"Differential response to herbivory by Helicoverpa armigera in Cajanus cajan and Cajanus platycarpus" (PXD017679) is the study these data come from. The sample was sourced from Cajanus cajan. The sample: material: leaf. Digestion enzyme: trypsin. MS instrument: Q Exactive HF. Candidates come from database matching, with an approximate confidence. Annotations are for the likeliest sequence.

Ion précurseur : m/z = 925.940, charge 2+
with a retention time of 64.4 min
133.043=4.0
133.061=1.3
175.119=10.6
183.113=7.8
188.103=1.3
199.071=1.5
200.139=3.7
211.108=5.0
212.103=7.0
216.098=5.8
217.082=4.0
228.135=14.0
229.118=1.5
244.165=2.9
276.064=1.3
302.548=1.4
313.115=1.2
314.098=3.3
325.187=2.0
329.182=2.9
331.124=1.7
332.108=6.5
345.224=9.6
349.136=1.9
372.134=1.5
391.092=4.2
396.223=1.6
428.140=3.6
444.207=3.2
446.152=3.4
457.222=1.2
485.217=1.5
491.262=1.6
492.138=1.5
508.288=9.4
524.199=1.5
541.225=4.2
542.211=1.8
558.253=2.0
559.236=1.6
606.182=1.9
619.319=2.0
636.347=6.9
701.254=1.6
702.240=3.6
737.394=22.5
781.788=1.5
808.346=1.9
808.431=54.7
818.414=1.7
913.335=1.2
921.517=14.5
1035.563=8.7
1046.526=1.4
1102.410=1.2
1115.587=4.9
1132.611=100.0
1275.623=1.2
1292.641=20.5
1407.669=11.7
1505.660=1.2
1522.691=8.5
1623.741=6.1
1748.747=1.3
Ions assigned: 175.119 (y1); 345.224 (y3); 508.288 (y4); 636.347 (y5); 737.394 (y6); 808.431 (y7); 921.517 (y8); 1035.563 (y9); 1132.611 (y10); 1292.641 (y11); 1407.669 (y12); 1522.691 (y13); 1623.741 (y14); 228.135 (b2); 329.182 (b3); 444.207 (b4); 559.236 (b5); 491.262 (y4-NH3); 619.319 (y5-NH3); 1115.587 (y10-NH3); 1275.623 (y11-NH3); 1505.660 (y13-NH3); 211.108 (b2-NH3); 541.225 (b5-H2O); 542.211 (b5-NH3); 701.254 (b6-H2O); 702.240 (b6-NH3); 913.335 (b8-NH3); 200.139 (a2); 188.103 (NT-CO internal); 199.071 (TD-H2O internal); 212.103 (PN internal); 216.098 (NT internal); 217.082 (TD internal); 276.064 (DC[Carbamidomethyl] internal); 313.115 (NTD-H2O internal); 314.098 (TDD-H2O internal); 325.187 (PNI internal); 331.124 (NTD internal); 332.108 (TDD internal); 372.134 (C[Carbamidomethyl]PN internal); 391.092 (DDC[Carbamidomethyl] internal); 396.223 (PNIA internal); 446.152 (NTDD internal); 485.217 (C[Carbamidomethyl]PNI internal); 492.138 (TDDC[Carbamidomethyl] internal); 133.043 (imm(C(cam)))
Ranked matches: {"LNTDDC[Carbamidomethyl]PNIATQYGIR": "99%"}
Calculated mass: 1849.8629 Da | Matched intensity: 92% | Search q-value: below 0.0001 | From protein: Thioredoxin domain-containing protein (KK1_004793, A0A151TYS0) | Protein's organism: Cajanus cajan | Measured neutral mass: 1849.865 Da | Order not shown by the fragments: L1-N2, G14-I15